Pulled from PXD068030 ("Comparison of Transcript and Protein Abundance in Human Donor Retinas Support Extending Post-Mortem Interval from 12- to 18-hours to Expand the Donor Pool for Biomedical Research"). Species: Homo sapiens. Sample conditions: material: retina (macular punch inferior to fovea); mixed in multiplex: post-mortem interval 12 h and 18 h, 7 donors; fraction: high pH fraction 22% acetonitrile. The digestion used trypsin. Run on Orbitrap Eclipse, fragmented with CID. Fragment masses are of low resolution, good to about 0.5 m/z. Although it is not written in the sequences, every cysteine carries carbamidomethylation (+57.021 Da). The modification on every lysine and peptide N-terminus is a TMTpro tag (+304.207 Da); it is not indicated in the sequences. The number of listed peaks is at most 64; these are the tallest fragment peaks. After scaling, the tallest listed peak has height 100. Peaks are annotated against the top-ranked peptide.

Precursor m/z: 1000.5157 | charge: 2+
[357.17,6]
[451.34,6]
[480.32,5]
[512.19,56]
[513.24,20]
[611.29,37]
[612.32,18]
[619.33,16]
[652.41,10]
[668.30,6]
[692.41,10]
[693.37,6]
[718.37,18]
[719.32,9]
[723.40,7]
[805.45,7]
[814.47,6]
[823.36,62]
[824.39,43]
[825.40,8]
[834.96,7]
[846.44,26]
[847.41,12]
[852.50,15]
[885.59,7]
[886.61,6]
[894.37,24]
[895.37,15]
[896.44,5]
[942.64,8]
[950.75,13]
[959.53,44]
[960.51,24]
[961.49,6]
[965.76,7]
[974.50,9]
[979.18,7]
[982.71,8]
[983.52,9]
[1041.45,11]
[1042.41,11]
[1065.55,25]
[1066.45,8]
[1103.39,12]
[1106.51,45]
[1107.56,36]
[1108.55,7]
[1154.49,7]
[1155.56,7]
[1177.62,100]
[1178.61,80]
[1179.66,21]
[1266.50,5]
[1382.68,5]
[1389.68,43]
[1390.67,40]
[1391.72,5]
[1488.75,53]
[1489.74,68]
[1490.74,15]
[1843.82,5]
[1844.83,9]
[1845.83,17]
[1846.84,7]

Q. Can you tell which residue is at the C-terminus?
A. Histidine, symbol H.

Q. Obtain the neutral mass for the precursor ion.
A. 1999.017 Da, obtained as 2 × (m/z − 1.00728).

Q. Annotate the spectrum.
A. y4 = 512.19, y5 = 611.29, y7 = 823.36, y8 = 894.37, y9 = 1041.45, y10 = 1154.49, b4 = 619.33, b5 = 718.37, b6 = 846.44, b7 = 959.53, b8 = 1106.51, b9 = 1177.62, b11 = 1389.68, b12 = 1488.75, b15 = 1844.83, y7-H2O = 805.45, b7-NH3 = 942.64, y4 13C = 513.24, y5 13C = 612.32, b5 13C = 719.32, b6 13C = 847.41, y8 13C = 895.37, b7 13C = 960.51, b8 13C = 1107.56, b9 13C = 1178.61, b11 13C = 1390.67

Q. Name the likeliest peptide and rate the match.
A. GGAEVQIFAPDVPQMH
Est. probability: 0.99

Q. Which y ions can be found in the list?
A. y4, y5, y7, y8, y9 and y10.

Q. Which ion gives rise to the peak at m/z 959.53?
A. That peak, m/z 959.53, is b7: the first 7 residues (GGAEVQI), charge 1+.

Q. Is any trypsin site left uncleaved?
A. Zero missed sites.

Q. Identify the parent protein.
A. Glutamine amidotransferase-like class 1 domain-containing protein 3, mitochondrial (GATD3, P0DPI2), residues 73 to 88.